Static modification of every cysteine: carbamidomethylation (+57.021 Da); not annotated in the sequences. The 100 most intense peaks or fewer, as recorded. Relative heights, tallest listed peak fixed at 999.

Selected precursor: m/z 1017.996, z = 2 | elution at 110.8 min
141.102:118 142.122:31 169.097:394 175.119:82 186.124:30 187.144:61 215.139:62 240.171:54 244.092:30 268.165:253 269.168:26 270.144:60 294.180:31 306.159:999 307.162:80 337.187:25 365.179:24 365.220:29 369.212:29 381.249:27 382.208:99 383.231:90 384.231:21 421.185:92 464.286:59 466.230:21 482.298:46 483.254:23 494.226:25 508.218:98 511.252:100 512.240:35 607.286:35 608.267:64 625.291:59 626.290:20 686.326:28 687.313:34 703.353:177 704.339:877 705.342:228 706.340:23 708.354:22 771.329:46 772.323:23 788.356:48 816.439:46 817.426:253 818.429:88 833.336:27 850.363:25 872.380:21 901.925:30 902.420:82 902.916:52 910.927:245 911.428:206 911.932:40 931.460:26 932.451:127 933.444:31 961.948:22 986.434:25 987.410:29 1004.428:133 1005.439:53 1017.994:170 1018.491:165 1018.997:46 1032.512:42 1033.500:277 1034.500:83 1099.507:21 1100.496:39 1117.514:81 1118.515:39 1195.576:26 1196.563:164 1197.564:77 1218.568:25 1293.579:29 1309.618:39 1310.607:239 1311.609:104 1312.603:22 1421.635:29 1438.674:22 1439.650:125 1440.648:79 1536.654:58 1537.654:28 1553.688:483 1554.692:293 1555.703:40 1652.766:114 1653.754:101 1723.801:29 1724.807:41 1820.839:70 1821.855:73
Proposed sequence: LTPAVNENYTDIPVSN(deam)MR, 0.99
Mods: deamidation on N16; Formula: C87H139N23O31S; Matched intensity: 84%; Backbone bonds with an ion: 16 of 17; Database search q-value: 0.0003
Annotated peaks:
| m/z | ion |
|---|---|
| 306.159 | y2 |
| 704.339 | y6 |
| 1553.688 | y13 |
| 169.097 | PA internal |
| 1554.692 | y13 isotope |
| 1033.500 | y9 |
| 268.165 | PAV internal |
| 817.426 | y7 |
| 910.927 | y16(2+) |
| 1310.607 | y11 |
| 705.342 | y6 isotope |
| 911.428 | y16(2+) isotope |
| 1017.994 | precursor(2+) |
| 1018.491 | precursor(2+) isotope |
| 1196.563 | y10 |
| 932.451 | y8 |
| 1439.650 | y12 |
| 141.102 | PA-CO internal |
| 1652.766 | y14 |
| 1311.609 | y11 isotope |
| 511.252 | PAVNE internal |
| 382.208 | PAVN internal |
| 508.218 | y4 |
| 421.185 | y3 |
| 383.231 | b4 |
| 818.429 | y7 isotope |
| 1034.500 | y9 isotope |
| 902.420 | y16-NH3(2+) |
| 175.119 | y1 |
| 307.162 | y2 isotope |
| 1440.648 | y12 isotope |
| 1197.564 | y10 isotope |
| 1821.855 | y16 isotope |
| 1820.839 | y16 |
| 215.139 | b2 |
| 187.144 | a2 |
| 270.144 | TPA internal |
| 625.291 | PAVNEN internal |
| 464.286 | b5-H2O |
| 1536.654 | y13-NH3 |
| 902.916 | y16-NH3(2+) isotope |
| 482.298 | b5 |
| 1018.997 | precursor(2+) 2nd isotope |
| 1724.807 | y15 isotope |
| 911.932 | y16(2+) 2nd isotope |
| 1555.703 | y13 2nd isotope |
| 607.286 | y5 |
| 687.313 | y6-NH3 |
| 294.180 | b3-H2O |
| 244.092 | NE internal |
| 901.925 | y16-H2O(2+) |
| 1421.635 | y12-H2O |
| 1723.801 | y15 |
| 369.212 | TPAV internal |
| 1293.579 | y11-NH3 |
| 365.220 | b4-H2O |
| 686.326 | y6-H2O |
| 1537.654 | y13-NH3 isotope |
| 269.168 | PAV internal isotope |
| 1218.568 | b11 |
| 706.340 | y6 2nd isotope |
| 1312.603 | y11 2nd isotope |
| 708.354 | b7-NH3 |
| 384.231 | b4 isotope |
| 626.290 | PAVNEN internal isotope |

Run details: Species listed for the study: Leishmania tarentolae and Trypanosoma cruzi cruzi. Cryo-EM study of mitoribosomes purified from the kinetoplastid parasites Leishmania tarentolae and Trypanosoma cruzi. Proteomics of the purified mitoribosome samples identifies their protein composition. The two species are analysed separately, without a treatment comparison. enzyme=trypsin. Acquisition instrument: Q Exactive.